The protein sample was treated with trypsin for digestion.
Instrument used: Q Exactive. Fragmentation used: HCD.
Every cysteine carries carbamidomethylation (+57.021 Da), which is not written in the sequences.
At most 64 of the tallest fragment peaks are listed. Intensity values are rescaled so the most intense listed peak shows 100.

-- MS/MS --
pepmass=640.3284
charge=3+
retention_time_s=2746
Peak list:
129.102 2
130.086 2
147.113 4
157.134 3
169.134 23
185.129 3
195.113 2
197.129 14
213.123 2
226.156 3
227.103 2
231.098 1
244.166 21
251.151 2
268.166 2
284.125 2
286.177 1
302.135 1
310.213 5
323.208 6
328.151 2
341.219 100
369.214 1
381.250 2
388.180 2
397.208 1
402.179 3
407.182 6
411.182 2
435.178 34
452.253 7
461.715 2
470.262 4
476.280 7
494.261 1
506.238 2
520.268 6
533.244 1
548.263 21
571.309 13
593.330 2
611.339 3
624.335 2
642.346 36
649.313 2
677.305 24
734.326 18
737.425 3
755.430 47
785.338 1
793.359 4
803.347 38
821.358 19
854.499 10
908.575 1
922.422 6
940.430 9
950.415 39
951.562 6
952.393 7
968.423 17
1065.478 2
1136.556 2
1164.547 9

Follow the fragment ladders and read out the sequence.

In neutral form, the 3+ precursor at m/z 640.3284 has a mass of 1917.963 Da.

y-ion series, C-terminus onward, starting at 19.018 (water plus a proton):
y1 147.113: +128.095 = K
y2 244.166: +97.053 = P
y3 341.219: +97.053 = P
y4 470.262: +129.043 = E
y5 571.309: +101.047 = T
y6 642.346: +71.037 = A
y7 755.430: +113.084 = L/I
y8 854.499: +99.069 = V
From the end of the y ladder to the whole peptide (MH+): 1064.47 = unidentified residues

Here is the b series, read from the N-terminus and starting from a proton (1.007):
b? 435.178: +434.171 = unidentified residues
b? 548.263: +113.085 = L/I
b? 677.305: +129.042 = E
b? 734.326: +57.021 = G
b? 821.358: +87.032 = S
b? 968.423: +147.065 = F
b? 1065.478: +97.055 = P
b? 1164.547: +99.069 = V

The steps fix [434.171 Da]LEGSFPVLATEPPK, where a mass stands for residues that they leave open. Any L could be I.

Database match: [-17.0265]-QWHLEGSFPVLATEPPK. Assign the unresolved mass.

[-17.0265]-QWH accounts for the 434.171 gap (calc. 434.170).
The peptide's calculated mass is 1917.962 Da.

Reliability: very high, 99%
Assigned peaks: {"y3": 341.22, "y7": 755.43, "b8-18": 950.42, "b7-18": 803.35, "y6": 642.35, "b3": 435.18, "b5": 677.31, "internal PV-28": 169.13, "y2": 244.17, "b4": 548.26, "b7": 821.36, "b6": 734.33, "b8": 968.42, "internal PV": 197.13, "y5": 571.31, "y8": 854.50, "a8": 940.43, "b10": 1164.55, "y9^2": 476.28, "y4-18": 452.25, "y3-18": 323.21, "a4": 520.27, "a3": 407.18, "internal PVL": 310.21, "a7": 793.36, "y4": 470.26, "y1": 147.11, "y2-18": 226.16, "y7-18": 737.43, "b7-18^2": 402.18, "internal LA": 185.13, "internal PVLATE": 611.34, "internal LA-28": 157.13, "internal LAT-18": 268.17, "y11^2": 593.33, "y6-18": 624.34, "internal TEP": 328.15, "internal ATE-18": 284.13, "b7^2": 411.18, "internal HL": 251.15, "a5": 649.31, "y1-18": 129.10, "internal EP": 227.10, "internal PP": 195.11, "a10": 1136.56, "y1-17": 130.09, "b9": 1065.48, "internal PVLA": 381.25, "internal TE": 231.10, "b9^2": 533.24, "y7-18^2": 369.21, "internal LAT": 286.18, "internal ATE": 302.14}